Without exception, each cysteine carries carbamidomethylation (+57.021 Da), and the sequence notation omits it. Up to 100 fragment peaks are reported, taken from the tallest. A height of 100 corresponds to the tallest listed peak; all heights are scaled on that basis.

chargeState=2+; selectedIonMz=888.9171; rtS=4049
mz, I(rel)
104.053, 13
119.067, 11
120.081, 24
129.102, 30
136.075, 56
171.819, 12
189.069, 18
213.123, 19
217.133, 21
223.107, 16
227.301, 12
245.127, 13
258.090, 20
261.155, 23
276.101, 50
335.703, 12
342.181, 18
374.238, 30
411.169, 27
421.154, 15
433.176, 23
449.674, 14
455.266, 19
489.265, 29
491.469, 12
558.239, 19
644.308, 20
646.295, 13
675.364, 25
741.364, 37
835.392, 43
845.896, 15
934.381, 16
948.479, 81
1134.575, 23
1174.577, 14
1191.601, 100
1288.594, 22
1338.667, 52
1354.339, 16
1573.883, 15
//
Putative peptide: MGSYFGSVLCSVDLNK - firm, 99%
Modifications: only the fixed ones
Molecular formula: C77H121N19O25S2
Calculated monoisotopic mass: 1775.8222 Da
Explained intensity: 61%
Bond coverage: 11 of 15
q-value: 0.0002
Order not fixed by the main ion series: M1-G2, S7-V8, S11-V12, N15-K16
Peaks accounted for: Imm-M = 104.053 | Imm-F = 120.081 | y1-H2O = 129.102 | Imm-Y = 136.075 | b2 = 189.069 | b3-H2O = 258.090 | y2 = 261.155 | b3 = 276.101 | y3 = 374.238 | b4-H2O = 421.154 | y4 = 489.265 | y6 = 675.364 | y7 = 835.392 | y8 = 948.479 | y10 = 1134.575 | y11-NH3 = 1174.577 | y11 = 1191.601 | y12 = 1338.667

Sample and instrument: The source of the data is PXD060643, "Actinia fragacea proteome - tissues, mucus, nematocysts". The sample was obtained from Actinia fragacea. Conditions of this sample: extract: SDT buffer protein extract, trypsin digest. Digestion enzyme: trypsin. Run on Q Exactive HF.